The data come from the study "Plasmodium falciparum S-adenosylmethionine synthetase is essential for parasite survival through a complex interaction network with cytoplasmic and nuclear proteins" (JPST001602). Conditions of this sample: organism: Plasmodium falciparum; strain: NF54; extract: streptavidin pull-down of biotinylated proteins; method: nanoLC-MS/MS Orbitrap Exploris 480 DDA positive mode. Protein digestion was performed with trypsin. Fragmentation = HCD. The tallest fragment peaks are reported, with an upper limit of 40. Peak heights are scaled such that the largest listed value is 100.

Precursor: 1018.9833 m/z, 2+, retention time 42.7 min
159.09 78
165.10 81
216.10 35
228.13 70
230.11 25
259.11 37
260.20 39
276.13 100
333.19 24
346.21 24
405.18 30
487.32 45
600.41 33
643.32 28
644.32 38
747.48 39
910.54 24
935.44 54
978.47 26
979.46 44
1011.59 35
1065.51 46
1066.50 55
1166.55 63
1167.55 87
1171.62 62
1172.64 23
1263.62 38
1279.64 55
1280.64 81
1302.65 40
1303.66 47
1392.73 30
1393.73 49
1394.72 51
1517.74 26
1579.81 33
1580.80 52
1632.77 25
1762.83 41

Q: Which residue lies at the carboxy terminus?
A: K, lysine.

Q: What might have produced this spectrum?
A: FQEDSQMC[Carbamidomethyl]TYFLNILK 0.99

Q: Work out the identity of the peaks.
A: 259.11 [b2-NH3]; 260.20 [y2]; 276.13 [b2]; 405.18 [b3]; 487.32 [y4]; 600.41 [y5]; 643.32 [y10-NH3^2]; 747.48 [y6]; 910.54 [y7]; 1011.59 [y8]; 1171.62 [y9]; 1302.65 [y10]; 1303.66 [y10+i]; 1517.74 [y12]; 1632.77 [y13]

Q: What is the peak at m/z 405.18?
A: You are looking at b3 at m/z 405.18, which corresponds to the first 3 residues (FQE), charge 1+.

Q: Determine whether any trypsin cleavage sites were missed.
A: None.

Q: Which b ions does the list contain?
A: b2 and b3.